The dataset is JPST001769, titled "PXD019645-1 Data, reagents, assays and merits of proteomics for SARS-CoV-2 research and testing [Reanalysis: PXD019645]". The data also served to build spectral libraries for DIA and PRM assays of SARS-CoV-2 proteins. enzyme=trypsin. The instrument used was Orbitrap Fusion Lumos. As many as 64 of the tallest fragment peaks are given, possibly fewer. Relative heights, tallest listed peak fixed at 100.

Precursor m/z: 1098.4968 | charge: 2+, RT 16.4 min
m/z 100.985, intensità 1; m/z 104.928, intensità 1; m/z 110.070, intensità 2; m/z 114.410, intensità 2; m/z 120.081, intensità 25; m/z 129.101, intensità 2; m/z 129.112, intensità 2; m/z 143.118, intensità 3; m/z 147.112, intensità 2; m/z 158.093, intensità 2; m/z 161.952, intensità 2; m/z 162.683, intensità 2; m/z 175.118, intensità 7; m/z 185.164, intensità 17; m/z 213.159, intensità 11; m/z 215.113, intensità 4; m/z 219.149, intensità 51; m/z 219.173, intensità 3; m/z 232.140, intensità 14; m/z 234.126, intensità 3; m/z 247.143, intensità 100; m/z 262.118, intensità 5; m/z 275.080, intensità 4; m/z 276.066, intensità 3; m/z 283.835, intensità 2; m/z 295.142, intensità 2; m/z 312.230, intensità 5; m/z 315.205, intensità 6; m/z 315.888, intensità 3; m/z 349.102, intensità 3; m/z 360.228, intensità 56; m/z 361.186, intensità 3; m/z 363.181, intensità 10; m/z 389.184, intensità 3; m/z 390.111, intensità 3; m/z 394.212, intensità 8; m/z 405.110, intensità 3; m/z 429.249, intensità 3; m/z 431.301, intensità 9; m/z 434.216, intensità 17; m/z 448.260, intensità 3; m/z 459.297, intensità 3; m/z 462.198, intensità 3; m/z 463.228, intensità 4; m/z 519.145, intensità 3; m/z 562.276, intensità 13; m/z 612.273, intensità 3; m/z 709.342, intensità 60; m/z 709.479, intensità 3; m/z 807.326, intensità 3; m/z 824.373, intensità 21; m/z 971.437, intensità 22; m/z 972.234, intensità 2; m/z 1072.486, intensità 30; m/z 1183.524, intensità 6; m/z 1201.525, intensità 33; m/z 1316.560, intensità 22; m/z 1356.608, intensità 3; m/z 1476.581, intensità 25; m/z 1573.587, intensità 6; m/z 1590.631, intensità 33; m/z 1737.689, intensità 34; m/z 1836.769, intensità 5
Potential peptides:
  FVLVFNC[Carbamidomethyl]DETFDFQAMGR (prob. 99%)
Modified residues: carbamidomethylation on C7
Monoisotopic mass: 2194.9816 Da
Precursor mass error: -1.2 ppm
Matched intensity: 89%
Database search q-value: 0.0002
Precursor neutral mass: 2194.979 Da
Labelled peaks:
| m/z | ion |
|---|---|
| 175.118 | y1 |
| 232.140 | y2 |
| 363.181 | y3 |
| 434.216 | y4 |
| 562.276 | y5 |
| 709.342 | y6 |
| 824.373 | y7 |
| 971.437 | y8 |
| 1072.486 | y9 |
| 1201.525 | y10 |
| 1316.560 | y11 |
| 1476.581 | y12 |
| 1590.631 | y13 |
| 1737.689 | y14 |
| 1836.769 | y15 |
| 247.143 | b2 |
| 360.228 | b3 |
| 459.297 | b4 |
| 158.093 | y1-NH3 |
| 215.113 | y2-NH3 |
| 1183.524 | y10-H2O |
| 1573.587 | y13-NH3 |
| 219.149 | a2 |
| 431.301 | a4 |
| 185.164 | int VL-CO |
| 213.159 | int VL |
| 262.118 | int FN |
| 275.080 | int NC[Carbamidomethyl] |
| 276.066 | int C[Carbamidomethyl]D |
| 312.230 | int VLV |
| 361.186 | int VFN |
| 405.110 | int C[Carbamidomethyl]DE |
| 462.198 | int DFQA |
| 120.081 | imm. F |
| 129.112 | imm. R |